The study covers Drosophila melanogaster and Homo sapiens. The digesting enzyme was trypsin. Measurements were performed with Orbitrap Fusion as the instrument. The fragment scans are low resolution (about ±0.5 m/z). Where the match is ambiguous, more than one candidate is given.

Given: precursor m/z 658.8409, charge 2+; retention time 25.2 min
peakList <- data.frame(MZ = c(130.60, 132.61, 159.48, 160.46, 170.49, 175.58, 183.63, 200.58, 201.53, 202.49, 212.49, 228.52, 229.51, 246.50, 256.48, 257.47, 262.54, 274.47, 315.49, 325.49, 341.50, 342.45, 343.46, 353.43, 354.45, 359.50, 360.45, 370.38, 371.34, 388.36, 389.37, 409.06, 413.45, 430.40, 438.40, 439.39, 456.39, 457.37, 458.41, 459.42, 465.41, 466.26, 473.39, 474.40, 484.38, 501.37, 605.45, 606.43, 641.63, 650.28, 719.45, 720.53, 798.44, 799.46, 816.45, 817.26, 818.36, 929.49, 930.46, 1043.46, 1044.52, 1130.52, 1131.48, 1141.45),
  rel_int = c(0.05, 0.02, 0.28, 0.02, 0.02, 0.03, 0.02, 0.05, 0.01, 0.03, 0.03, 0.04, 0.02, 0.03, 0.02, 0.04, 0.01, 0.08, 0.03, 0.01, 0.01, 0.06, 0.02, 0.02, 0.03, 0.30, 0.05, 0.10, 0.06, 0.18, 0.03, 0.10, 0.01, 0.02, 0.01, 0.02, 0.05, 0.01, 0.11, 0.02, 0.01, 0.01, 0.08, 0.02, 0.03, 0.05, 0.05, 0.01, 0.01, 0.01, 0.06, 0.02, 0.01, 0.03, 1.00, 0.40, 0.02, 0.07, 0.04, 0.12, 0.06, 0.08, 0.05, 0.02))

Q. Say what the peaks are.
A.
ion	m/z
y3	359.50
y4	458.41
y5	605.45
y6	719.45
y7	816.45
y7²⁺	409.06
y8	929.49
y9	1043.46
y10	1130.52
b2	274.47
b3	388.36
b4	501.37
y7-NH3	799.46
b3-H2O	370.38
b4-NH3	484.38
a4	473.39
y3 iso1	360.45
b3 iso1	389.37
y4 iso1	459.42
y5 iso1	606.43
y6 iso1	720.53
y7 iso1	817.26
y8 iso1	930.46
y9 iso1	1044.52
y10 iso1	1131.48

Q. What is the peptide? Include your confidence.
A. WSNLPNFVPSR, high, 99%